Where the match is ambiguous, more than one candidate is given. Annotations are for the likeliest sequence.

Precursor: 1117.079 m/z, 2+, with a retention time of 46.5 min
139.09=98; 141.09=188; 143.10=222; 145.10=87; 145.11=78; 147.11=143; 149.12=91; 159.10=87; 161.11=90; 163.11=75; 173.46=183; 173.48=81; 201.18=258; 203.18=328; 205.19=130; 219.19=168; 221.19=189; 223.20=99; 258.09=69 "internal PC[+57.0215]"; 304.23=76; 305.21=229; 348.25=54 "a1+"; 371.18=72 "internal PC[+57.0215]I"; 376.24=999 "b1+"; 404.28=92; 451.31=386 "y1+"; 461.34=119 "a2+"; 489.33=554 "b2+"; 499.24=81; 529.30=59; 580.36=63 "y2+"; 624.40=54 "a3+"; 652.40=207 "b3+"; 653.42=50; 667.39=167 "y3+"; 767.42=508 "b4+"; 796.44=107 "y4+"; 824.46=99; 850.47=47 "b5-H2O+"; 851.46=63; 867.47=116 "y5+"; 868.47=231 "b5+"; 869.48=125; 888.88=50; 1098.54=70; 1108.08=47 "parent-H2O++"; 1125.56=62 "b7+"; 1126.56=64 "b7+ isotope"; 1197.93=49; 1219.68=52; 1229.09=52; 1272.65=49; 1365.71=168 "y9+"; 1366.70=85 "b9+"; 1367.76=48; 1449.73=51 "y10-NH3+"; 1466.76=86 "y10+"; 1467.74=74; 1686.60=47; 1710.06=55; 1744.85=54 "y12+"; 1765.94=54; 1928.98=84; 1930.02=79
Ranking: {"[+304.2054]-AIYDTPC[+57.0215]IQAESEK[+304.2054]": "confident"}
Modified residues: an iTRAQ 8-plex tag on the N-terminus, carbamidomethylation on C7 and an iTRAQ 8-plex tag on K14 | Share of listed intensity explained: 51% | Bond coverage: 11 of 13

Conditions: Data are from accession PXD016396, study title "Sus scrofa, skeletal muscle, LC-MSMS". Organism of origin: Sus scrofa domesticus. Sample details: run type: fraction series; strain: Duroc x Landrace x Large White crossbred; material: longissimus dorsi skeletal muscle; multiplexed diets: control (1.31% lysine), lysine deficiency (0.83% lysine), lysine rescue, pooled reference; fraction: 8. Enzymatic digestion was performed using trypsin. Precursors were fragmented using HCD; instrument: Orbitrap Fusion.